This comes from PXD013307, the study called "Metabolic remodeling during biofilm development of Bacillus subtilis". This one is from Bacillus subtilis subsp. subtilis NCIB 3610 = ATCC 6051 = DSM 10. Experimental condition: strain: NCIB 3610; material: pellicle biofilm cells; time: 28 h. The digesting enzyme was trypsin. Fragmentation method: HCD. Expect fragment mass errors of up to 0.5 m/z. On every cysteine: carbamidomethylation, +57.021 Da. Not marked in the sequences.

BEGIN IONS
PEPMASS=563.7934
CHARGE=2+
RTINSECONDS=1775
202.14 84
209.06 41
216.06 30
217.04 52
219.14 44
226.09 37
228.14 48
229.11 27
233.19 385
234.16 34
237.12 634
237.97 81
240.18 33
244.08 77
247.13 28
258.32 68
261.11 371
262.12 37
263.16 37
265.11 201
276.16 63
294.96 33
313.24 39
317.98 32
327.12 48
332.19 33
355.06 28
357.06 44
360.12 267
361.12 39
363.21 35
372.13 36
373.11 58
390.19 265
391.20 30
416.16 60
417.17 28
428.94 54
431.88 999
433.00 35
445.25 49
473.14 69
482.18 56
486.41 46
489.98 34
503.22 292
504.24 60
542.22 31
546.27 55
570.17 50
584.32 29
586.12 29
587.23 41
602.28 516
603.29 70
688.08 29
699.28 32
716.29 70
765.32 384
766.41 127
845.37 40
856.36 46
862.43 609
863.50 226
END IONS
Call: YTPYVINEK (confidence 0.99)
Formula: C53H79N11O16
Cleavages seen: 6 of 8
From protein: Trifunctional nucleotide phosphoesterase protein YfkN (yfkN, O34313)
Position in protein: 176-184
Matched peaks: 237.12 (a2) | 247.13 (b2-H2O) | 265.11 (b2) | 276.16 (y2) | 372.13 (y3-H2O) | 373.11 (y3-NH3) | 390.19 (y3) | 391.20 (y3 isotope) | 431.88 (y7 2+) | 503.22 (y4) | 504.24 (y4 isotope) | 584.32 (y5-H2O) | 602.28 (y5) | 603.29 (y5 isotope) | 765.32 (y6) | 766.41 (y6 isotope) | 845.37 (y7-NH3) | 862.43 (y7) | 863.50 (y7 isotope)